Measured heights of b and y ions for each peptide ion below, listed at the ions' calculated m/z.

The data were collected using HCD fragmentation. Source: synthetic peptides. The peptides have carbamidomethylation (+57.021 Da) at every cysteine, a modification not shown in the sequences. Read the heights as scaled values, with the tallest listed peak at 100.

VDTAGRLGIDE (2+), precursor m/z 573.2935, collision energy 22
148.06[24] y1
215.10[90] b2
263.09[100] y2
316.15[36] b3
376.17[10] y3
387.19[14] b4
433.19[10] y4
442.25[5] b9++
466.25[86] y9++
499.77[26] b10++
523.76[7] y10++
546.28[14] y5
600.31[17] b6
702.38[5] y6
713.39[17] b7
759.40[74] y7
770.42[10] b8
830.44[43] y8
883.50[52] b9
931.48[76] y9
998.53[14] b10
1046.51[26] y10

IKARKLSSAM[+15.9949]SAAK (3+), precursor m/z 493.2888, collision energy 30
147.11[22] y1
218.15[11] y2
242.19[7] b2
299.21[4] b5++
355.76[20] b6++
399.27[7] b7++
442.79[3] b8++
523.25[6] y5
551.82[5] b10++
583.32[4] y11++
594.29[6] y6
597.42[8] b5
618.84[100] y12++
630.86[13] b12++
666.38[15] b13++
681.32[10] y7
682.89[75] y13++
768.36[12] y8

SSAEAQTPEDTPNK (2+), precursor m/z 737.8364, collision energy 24
147.11[2] y1
175.07[3] b2
246.11[8] b3
261.16[2] y2
358.21[29] y3
375.15[26] b4
446.19[25] b5
459.26[15] y4
515.25[2] y9++
550.76[3] y10++
574.25[16] b6
574.28[3] y5
615.29[4] y11++
650.80[9] y12++
675.29[32] b7
694.32[1] y13++
703.33[2] y6
800.38[100] y7
901.43[66] y8
1016.42[3] b10
1029.48[34] y9
1100.52[36] y10
1117.46[8] b11
1229.56[9] y11
1300.60[2] y12

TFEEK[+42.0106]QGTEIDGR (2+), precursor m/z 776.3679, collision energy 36
175.12[11] y1
232.14[100] y2
249.12[41] b2
347.17[22] y3
378.17[14] b3
460.25[18] y4
507.21[5] b4
589.29[12] y5
677.31[3] b5
690.34[13] y6
747.36[89] y7
875.42[50] y8
1045.53[43] y9
1174.57[27] y10
1303.61[26] y11

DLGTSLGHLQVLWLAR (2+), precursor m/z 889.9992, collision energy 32
175.12[19] y1
229.12[13] b2
246.16[11] y2
286.14[11] b3
359.24[14] y3
387.19[9] b4
474.22[3] b5
545.32[29] y4
568.34[20] y9++
587.30[3] b6
596.85[14] y10++
644.33[3] b7
653.39[11] y11++
658.40[26] y5
696.91[22] y12++
747.43[12] y13++
757.47[23] y6
775.94[45] y14++
781.38[21] b8
832.49[25] y15++
885.53[58] y7
894.47[16] b9
998.61[58] y8
1022.53[10] b10
1121.59[10] b11
1135.67[37] y9
1192.69[100] y10
1234.68[15] b12
1305.78[20] y11
1392.81[26] y12
1420.76[2] b13
1533.84[3] b14
1550.88[9] y14
1604.88[2] b15

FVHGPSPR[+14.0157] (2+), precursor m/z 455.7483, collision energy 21
247.14[3] b2
332.68[100] y6++
382.21[5] y7++
384.20[20] b3
441.22[7] b4
470.27[12] y4
527.29[31] y5
664.35[10] y6

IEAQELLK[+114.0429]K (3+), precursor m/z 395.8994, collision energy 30
147.11[24] y1
243.13[80] b2
251.67[4] y3++
314.17[23] b3
389.25[87] y2
442.23[26] b4
502.33[100] y3
571.27[31] b5
615.42[36] y4
744.46[49] y5
872.52[5] y6

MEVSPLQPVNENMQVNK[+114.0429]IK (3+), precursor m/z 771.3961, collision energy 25
147.11[12] y1
260.20[7] y2
261.09[100] b2
360.16[31] b3
447.19[26] b4
502.33[5] y3
544.24[5] b5
544.80[3] y8++
616.38[24] y4
657.33[10] b6
666.34[10] y10++
715.45[19] y5
715.87[3] y11++
764.40[96] y12++
785.39[35] b7
828.43[15] y13++
843.50[22] y6
884.97[5] y14++
933.50[97] y15++
974.55[10] y7
977.01[66] y16++
981.51[6] b9
1026.55[24] y17++
1088.59[15] y8
1091.07[5] y18++
1217.63[6] y9
1331.67[20] y10
1527.79[31] y12